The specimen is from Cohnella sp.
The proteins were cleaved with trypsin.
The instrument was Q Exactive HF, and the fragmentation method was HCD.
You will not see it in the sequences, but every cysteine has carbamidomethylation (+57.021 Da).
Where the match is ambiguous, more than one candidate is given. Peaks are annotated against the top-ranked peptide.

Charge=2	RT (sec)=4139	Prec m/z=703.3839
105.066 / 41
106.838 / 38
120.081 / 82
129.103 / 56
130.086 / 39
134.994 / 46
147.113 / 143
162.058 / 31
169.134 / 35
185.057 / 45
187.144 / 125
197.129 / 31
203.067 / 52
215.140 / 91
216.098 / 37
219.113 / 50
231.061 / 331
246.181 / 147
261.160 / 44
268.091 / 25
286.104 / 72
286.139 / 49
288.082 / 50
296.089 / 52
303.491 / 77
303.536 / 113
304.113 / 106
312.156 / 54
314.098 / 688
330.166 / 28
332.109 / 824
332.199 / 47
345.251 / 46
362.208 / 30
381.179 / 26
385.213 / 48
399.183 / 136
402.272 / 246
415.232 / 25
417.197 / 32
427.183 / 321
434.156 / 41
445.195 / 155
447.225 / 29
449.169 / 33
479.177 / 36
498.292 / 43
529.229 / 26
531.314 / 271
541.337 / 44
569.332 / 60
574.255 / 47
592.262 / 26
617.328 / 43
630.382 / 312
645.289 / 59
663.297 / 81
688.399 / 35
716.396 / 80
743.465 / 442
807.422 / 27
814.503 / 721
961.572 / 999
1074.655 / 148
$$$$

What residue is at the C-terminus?
Lysine (K)

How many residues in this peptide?
Residues: 13.

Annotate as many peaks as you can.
[(147.113, "y1+"), (246.181, "y2+"), (345.251, "y3+"), (402.272, "y4+"), (531.314, "y5+"), (630.382, "y6+"), (743.465, "y7+"), (814.503, "y8+"), (961.572, "y9+"), (1074.655, "y10+"), (231.061, "b2+"), (332.109, "b3+"), (445.195, "b4+"), (592.262, "b5+"), (663.297, "b6+"), (129.103, "y1-H2O+"), (130.086, "y1-NH3+"), (314.098, "b3-H2O+"), (427.183, "b4-H2O+"), (574.255, "b5-H2O+"), (645.289, "b6-H2O+"), (203.067, "a2+"), (304.113, "a3+"), (417.197, "a4+"), (187.144, "internal TL-CO"), (197.129, "internal TL-H2O"), (215.140, "internal TL"), (219.113, "internal FA"), (261.160, "internal LF"), (286.139, "internal VEG"), (312.156, "internal DTL-H2O"), (330.166, "internal DTL"), (332.199, "internal LFA"), (362.208, "internal TLF"), (120.081, "imm F")]

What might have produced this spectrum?
DDTLFALVEGVVK
Match probability: 99%

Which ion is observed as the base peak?
m/z 961.572 is due to y9+, that is, the last 9 residues (FALVEGVVK), charge 1+.

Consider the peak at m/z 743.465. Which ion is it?
At m/z 743.465: y7+, corresponding to the last 7 residues (LVEGVVK), charge 1+.

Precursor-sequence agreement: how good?
m/z calculated: 703.3823. Resulting error: +2.3 ppm.

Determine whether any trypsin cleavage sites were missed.
No missed cleavages.